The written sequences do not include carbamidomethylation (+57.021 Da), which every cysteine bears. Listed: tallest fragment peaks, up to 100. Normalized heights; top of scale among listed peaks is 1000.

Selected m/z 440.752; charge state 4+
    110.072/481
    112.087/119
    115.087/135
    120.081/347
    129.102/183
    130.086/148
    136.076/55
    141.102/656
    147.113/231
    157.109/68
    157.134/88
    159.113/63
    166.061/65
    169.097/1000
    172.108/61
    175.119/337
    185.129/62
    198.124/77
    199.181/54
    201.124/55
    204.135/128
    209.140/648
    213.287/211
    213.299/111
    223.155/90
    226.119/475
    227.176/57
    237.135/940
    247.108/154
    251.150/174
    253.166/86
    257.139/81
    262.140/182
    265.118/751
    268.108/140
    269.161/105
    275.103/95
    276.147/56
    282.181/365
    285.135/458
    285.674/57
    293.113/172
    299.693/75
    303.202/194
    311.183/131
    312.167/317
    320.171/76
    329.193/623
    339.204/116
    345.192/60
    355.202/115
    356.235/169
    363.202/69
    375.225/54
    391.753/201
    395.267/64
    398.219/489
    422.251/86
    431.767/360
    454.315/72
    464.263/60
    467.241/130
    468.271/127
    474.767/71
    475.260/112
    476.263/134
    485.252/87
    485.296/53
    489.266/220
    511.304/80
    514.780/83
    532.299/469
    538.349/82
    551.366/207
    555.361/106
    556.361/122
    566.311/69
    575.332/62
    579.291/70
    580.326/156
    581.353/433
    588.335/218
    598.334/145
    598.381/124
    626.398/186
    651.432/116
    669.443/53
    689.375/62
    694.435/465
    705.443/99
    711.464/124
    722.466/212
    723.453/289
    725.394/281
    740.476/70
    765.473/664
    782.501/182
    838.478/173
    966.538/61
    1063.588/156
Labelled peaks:
ion	m/z
y1	147.113
y2	262.140
y3	375.225
y4	489.266
y5	588.335
y6	725.394
y6²⁺	363.202
y7	838.478
y8	966.538
y9	1063.588
y9²⁺	532.299
y9³⁺	355.202
b3	398.219
b4	511.304
b5	598.334
y1-H2O	129.102
y1-NH3	130.086
y8-H2O²⁺	474.767
y8-NH3²⁺	475.260
b5-H2O	580.326
PQI internal	339.204
IHVN internal	464.263
PQIH internal	476.263
FHLS internal	485.252
PQIHV internal	575.332
PQIHVN internal	689.375
imm H	110.072
imm F	120.081
Best match: IFHLSVPQIHVNLDK (confident, 99%)
Mods: none | Elemental formula: C82H130N22O21 | Calculated monoisotopic mass: 1758.9781 Da | Explained intensity: 25% | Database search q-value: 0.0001 | Species: Homo sapiens | Precursor neutral mass: 1758.979 Da | Residues whose order the peaks leave open: I1-H3

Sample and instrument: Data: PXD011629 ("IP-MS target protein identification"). Recorded for this sample: material: SDS-PAGE gel band of immunoprecipitate; treatment: immunoprecipitation with monoclonal antibody; extract: antibody pull-down, in-gel digest. The peptides come from proteins digested with trypsin. Fragmented by HCD.